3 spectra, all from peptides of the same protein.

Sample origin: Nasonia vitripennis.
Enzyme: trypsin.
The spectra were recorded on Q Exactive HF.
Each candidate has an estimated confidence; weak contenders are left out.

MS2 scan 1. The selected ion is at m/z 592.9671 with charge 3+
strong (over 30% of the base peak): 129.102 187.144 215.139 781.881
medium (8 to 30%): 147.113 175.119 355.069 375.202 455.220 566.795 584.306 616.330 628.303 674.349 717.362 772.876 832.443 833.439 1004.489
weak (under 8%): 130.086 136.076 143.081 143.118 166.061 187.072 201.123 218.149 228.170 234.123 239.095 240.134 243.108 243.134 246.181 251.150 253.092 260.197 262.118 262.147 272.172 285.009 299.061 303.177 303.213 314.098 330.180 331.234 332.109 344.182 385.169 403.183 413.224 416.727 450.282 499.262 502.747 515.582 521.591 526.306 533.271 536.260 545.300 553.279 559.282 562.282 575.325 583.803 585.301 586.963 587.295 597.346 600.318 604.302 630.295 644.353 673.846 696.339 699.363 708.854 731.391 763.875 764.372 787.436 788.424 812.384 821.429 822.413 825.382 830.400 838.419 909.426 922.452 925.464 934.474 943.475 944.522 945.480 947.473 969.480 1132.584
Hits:
#1 TLESDVKGDTSGHFKR, confident
Fragment ions:
y1: 175.12
a2: 187.14
b2: 215.14
VK internal: 228.17
LE internal: 243.13
y2: 303.21
ESD-H2O internal: 314.10
ESD internal: 332.11
b3: 344.18
y7++: 416.73
y3: 450.28
y9++: 502.75
y14+++: 521.59
y15+++: 559.28
y10++: 566.80
precursor-H2O+++: 586.96
precursor-NH3+++: 587.30
y11++: 616.33
y12++: 673.85
y13-NH3++: 708.85
y13++: 717.36
y6: 731.39
y14-H2O++: 772.88
y14++: 781.88
y7: 832.44
y7 isotope: 833.44
y15++: 838.42
y8: 947.47
y9: 1004.49
y10: 1132.58

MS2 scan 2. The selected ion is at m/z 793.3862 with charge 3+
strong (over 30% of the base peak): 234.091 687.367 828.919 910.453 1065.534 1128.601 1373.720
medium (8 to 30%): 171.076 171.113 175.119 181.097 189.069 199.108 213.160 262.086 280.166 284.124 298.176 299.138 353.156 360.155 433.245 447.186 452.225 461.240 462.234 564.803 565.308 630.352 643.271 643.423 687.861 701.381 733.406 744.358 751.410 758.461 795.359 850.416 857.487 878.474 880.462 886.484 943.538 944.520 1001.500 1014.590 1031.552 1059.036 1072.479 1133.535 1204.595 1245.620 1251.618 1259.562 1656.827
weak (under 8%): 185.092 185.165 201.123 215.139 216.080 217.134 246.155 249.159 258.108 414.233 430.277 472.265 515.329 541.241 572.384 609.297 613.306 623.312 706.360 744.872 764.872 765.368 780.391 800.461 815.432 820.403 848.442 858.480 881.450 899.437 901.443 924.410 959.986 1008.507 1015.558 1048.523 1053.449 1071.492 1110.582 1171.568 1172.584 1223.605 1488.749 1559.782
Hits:
#1 C(+57.02)TPTVYPADPFDANADAGVLRK, confident
Fragment ions:
a2: 234.09
ADA internal: 258.11
b2: 262.09
PTV-H2O internal: 280.17
PAD internal: 284.12
PTV internal: 298.18
DPF internal: 360.16
YPAD internal: 447.19
PTVY internal: 461.24
y9++: 472.27
b5-H2O: 541.24
y11++: 565.31
y5: 572.38
PADPFD internal: 643.27
y6: 643.42
y13++: 687.37
y20+++: 706.36
y14++: 744.87
y7: 758.46
y15++: 780.39
y16-NH3++: 820.40
y16++: 828.92
y17-H2O++: 901.44
y17++: 910.45
y9: 943.54
y18++: 959.99
y19-H2O++: 1001.50
y20++: 1059.04
y13: 1373.72
y14: 1488.75
y15: 1559.78
y16: 1656.83

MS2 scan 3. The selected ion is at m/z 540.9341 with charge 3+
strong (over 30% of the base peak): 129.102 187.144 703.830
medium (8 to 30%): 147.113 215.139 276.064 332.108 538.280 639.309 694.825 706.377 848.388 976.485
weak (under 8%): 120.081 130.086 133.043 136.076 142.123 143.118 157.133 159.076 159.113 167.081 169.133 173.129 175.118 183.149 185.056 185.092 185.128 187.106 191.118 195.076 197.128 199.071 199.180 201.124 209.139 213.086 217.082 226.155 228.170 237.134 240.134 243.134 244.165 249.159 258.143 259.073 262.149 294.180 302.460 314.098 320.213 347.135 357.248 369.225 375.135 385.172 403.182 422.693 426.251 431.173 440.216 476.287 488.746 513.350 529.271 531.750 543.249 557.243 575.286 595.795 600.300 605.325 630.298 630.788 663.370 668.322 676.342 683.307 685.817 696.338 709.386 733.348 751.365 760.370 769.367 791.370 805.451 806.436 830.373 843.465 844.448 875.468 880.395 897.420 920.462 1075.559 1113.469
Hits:
#1 TLESDVKGDTSGHFK, confident
Fragment ions:
Imm-F: 120.08
y1-H2O: 129.10
y1-NH3: 130.09
y1: 147.11
a2: 187.14
b2-H2O: 197.13
ES-H2O internal: 199.07
b2: 215.14
ES internal: 217.08
VK internal: 228.17
LE internal: 243.13
y2: 294.18
ESD-H2O internal: 314.10
ESD internal: 332.11
ESDV internal: 431.17
y9++: 488.75
y10-H2O++: 529.27
y10++: 538.28
y5: 575.29
y11++: 595.80
y12-H2O++: 630.30
y12-NH3++: 630.79
y12++: 639.31
y6: 676.34
y13-H2O++: 694.83
y13++: 703.83
y14-H2O++: 751.37
y14++: 760.37
y7: 791.37
y8-H2O: 830.37
y8: 848.39
y9: 976.49
y10: 1075.56

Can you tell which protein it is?
Annexin (100113651, A0A7M7GD71).

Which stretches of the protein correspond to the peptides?
CTPTVYPADPFDANADAGVLRK (11-32), TLESDVKGDTSGHFK (142-156), TLESDVKGDTSGHFKR (142-157).

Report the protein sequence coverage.
38/324 residues (12%).